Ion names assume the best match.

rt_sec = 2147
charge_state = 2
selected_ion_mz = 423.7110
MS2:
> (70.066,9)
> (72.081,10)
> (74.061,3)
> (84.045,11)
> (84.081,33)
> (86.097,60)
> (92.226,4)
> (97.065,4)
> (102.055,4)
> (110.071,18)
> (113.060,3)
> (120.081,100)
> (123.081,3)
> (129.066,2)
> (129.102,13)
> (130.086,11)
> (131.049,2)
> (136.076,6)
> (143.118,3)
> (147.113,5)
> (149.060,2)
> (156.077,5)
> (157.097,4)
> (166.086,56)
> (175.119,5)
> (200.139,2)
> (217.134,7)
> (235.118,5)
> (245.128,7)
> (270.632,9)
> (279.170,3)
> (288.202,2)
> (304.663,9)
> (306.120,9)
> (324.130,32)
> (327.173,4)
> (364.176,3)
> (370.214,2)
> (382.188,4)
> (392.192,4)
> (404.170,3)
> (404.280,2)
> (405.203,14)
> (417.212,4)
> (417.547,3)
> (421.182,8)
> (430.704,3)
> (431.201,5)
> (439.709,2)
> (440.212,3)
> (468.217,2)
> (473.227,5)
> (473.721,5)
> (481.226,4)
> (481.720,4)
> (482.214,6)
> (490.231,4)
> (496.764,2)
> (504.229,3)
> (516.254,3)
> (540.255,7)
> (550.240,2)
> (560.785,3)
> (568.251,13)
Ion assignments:
70.066  imm. P
86.097  imm. L/I
110.071  imm. H
120.081  imm. F
166.086  y1
217.134  internal PF-CO
235.118  internal HP
245.128  internal PF
279.170  y2
306.120  b3-H2O
324.130  b3
382.188  internal HPF
421.182  b4
540.255  a5
550.240  b5-H2O
568.251  b5
Proposed sequence: ADHPFLF 80%

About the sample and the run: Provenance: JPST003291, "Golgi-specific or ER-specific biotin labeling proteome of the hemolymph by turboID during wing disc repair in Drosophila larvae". The origin of the sample is Drosophila melanogaster. The study asks which fat body-derived humoral proteins, secreted through the Golgi, support wing imaginal disc repair in Drosophila larvae. Golgi-targeted (Mgat2-V5-TurboID), ER-targeted (BirA*G3-ER) or cytosolic (V5-TurboID) biotin ligases were expressed in the fat body. Biotinylated hemolymph proteins were profiled at 0 h and 6 h after genetic wing disc ablation, or without ablation, in three biological replicates. Sample details: material: larval hemolymph; genotype: fat body Mgat2-V5-TurboID (Golgi-targeted); treatment: wing disc ablation. The digesting enzyme was trypsin. Acquired on Q Exactive with HCD.